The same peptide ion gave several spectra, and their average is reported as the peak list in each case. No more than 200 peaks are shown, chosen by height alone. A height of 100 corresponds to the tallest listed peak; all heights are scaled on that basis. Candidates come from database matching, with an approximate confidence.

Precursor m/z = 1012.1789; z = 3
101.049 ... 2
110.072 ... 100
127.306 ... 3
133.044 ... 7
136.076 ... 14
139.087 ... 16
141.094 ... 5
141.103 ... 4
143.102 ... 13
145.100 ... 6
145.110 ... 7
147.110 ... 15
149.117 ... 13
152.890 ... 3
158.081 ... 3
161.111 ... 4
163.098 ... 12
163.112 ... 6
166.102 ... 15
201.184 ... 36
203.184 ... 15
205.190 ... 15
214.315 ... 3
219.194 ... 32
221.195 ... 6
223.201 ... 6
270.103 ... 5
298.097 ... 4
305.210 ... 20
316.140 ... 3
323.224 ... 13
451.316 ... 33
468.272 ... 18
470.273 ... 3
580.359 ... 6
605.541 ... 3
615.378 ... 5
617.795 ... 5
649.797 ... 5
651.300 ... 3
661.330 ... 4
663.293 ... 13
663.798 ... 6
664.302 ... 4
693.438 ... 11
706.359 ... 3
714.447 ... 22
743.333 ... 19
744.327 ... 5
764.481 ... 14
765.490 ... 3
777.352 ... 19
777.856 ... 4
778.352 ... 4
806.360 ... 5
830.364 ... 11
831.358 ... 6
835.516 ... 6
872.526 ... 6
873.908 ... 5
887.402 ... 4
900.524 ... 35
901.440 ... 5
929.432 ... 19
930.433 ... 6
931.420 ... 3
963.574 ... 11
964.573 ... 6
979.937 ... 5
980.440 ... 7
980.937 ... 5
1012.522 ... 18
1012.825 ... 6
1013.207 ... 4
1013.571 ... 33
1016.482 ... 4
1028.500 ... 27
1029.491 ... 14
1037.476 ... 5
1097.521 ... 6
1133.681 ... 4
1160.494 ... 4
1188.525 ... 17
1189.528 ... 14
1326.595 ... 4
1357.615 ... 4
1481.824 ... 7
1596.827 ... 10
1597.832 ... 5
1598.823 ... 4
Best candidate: [iTRAQ8plex]-YC[Carbamidomethyl]DSVVC[Carbamidomethyl]HIN[Deamidated]GYQGIQAALEK[iTRAQ8plex]
Chance of being right: 0.99
Bonds covered: 17 of 20
Species: Escherichia coli
Order not shown by the fragments: C2-D3, I9-N10, G11-Y12
Marked peaks: 110.072 is imm. H, 133.044 is imm. C(cam), 136.076 is imm. Y, 270.103 is int. C[Carbamidomethyl]H-CO, 298.097 is int. C[Carbamidomethyl]H, 305.210 is whole tag, 451.316 is y1, 468.272 is b1, 580.359 is y2, 663.293 is b8 2+, 663.798 is b8 2+ isotope, 664.302 is b8 2+ 2nd isotope, 693.438 is y3, 743.333 is b3, 744.327 is b3 isotope, 764.481 is y4, 765.490 is y4 isotope, 777.352 is b10 2+, 777.856 is b10 2+ isotope, 778.352 is b10 2+ 2nd isotope, 830.364 is b4, 831.358 is b4 isotope, 835.516 is y5, 887.402 is b12 2+, 901.440 is a5, 929.432 is b5, 930.433 is b5 isotope, 931.420 is b5 2nd isotope, 963.574 is y6, 964.573 is y6 isotope, 979.937 is b14 2+, 980.440 is b14 2+ isotope, 980.937 is b14 2+ 2nd isotope, 1028.500 is b6, 1029.491 is b6 isotope, 1133.681 is y8, 1188.525 is b7, 1189.528 is b7 isotope, 1481.824 is y11

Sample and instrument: This one is from Escherichia coli. The data were collected using HCD fragmentation.